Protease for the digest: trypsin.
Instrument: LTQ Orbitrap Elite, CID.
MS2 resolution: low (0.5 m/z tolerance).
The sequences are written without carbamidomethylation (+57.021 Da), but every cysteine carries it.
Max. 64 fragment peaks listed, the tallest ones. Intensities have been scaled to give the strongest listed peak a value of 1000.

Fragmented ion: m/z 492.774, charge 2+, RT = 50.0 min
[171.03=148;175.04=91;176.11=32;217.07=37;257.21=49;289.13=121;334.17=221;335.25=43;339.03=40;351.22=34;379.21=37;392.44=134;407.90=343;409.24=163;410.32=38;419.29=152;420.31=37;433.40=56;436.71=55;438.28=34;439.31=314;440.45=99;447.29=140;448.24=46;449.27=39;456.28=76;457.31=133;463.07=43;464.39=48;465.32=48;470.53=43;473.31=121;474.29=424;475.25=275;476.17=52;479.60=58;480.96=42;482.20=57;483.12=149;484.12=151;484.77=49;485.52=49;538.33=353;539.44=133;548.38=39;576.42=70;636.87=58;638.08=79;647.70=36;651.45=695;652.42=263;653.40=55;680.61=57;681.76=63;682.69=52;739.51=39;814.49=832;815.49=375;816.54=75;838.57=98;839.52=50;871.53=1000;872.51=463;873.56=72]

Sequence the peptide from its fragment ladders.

Precursor: m/z 492.774; charge: 2+; neutral mass: 983.533 Da.

y fragments, read from the C-terminus, starting with one water and one proton (19.018):
y 409.24: +390.22 = a gap of unknown composition
y 538.33: +129.09 = E
y 651.45: +113.12 = L/I
y 814.49: +163.04 = Y
y 871.53: +57.04 = G
Whole peptide (MH+) minus the last y ion: 113.01 = L/I

b series, N-terminal end first, starting from the mass of a proton (1.007):
b2 171.03: +170.02 = maybe A + V, or G + L/I; order not shown
b3 334.17: +163.14 = Y
b4 447.29: +113.12 = L/I
b5 576.42: +129.13 = E
b6 739.51: +163.09 = Y
b7 838.57: +99.06 = V
MH+ less water exceeds the last b ion by 127.96, corresponding to K/Q

So the match is IGYLEYVK, and its mass works out to 983.533 Da. Caveat: nothing in these steps tells L from I or K from Q.

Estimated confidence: 99%
Explained peaks: 171.03 = b2, 334.17 = b3, 407.90 = y6 2+, 409.24 = y3, 410.32 = y3 M+1, 419.29 = a4, 447.29 = b4, 448.24 = b4 M+1, 484.12 = prec-H2O 2+, 538.33 = y4, 539.44 = y4 M+1, 548.38 = a5, 576.42 = b5, 651.45 = y5, 652.42 = y5 M+1, 739.51 = b6, 814.49 = y6, 815.49 = y6 M+1, 838.57 = b7, 839.52 = b7 M+1, 871.53 = y7, 872.51 = y7 M+1